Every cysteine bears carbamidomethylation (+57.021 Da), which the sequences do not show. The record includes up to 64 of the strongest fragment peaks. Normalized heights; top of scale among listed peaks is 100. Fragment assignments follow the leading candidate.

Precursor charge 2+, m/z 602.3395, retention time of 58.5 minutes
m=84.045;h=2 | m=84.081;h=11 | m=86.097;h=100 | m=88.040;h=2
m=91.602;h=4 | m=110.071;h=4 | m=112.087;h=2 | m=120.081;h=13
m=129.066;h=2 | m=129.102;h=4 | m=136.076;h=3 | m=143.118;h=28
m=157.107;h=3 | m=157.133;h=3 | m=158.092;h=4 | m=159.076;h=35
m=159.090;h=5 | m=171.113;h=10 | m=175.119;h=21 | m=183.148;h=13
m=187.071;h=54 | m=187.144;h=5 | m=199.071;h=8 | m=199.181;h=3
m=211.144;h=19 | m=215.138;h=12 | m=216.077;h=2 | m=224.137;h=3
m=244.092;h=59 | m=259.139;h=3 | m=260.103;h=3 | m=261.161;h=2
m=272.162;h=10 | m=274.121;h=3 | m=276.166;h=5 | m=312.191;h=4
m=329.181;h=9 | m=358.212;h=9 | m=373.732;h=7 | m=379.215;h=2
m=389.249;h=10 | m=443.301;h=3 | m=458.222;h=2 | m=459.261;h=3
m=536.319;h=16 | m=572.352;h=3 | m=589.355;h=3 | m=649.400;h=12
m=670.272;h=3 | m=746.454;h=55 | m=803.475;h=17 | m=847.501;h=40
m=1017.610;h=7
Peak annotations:
- 175.119: y1
- 276.166: y2
- 389.249: y3
- 536.319: y4
- 649.400: y5
- 746.454: y6
- 373.732: y6(2+)
- 847.501: y7
- 1017.610: y9
- 187.071: b2
- 244.092: b3
- 458.222: b5
- 157.107: y1-18
- 158.092: y1-17
- 259.139: y2-17
- 88.040: a1
- 159.076: a2
- 129.066: internal AG
- 143.118: internal GI-28
- 171.113: internal GI
- 183.148: internal PL-28
- 187.144: internal IT-28
- 211.144: internal PL
- 215.138: internal IT
- 261.161: internal LF
- 272.162: internal GIT
- 312.191: internal ITP
- 358.212: internal PLF
- 459.261: internal TPLF
- 86.097: immonium L/I
- 112.087: immonium R-17
- 120.081: immonium F
First choice: DAGITPLFLTR (99%)
Mods: none
Calculated monoisotopic mass: 1202.6659 Da
Precursor error: -1.2 ppm
Explained intensity: 85%
Backbone bonds with an ion: 9 of 10
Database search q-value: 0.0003
Source protein: Collagen alpha-3(VI) chain (COL6A3, P12111)
Protein positions: 2535-2545
Peptide ends: one end was not made by the enzyme
Stretches of unproven order: D1-A2

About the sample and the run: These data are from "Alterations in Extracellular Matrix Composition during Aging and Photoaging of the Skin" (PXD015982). Sample species: Homo sapiens. The digestion used trypsin. Acquisition instrument: LTQ Orbitrap Velos.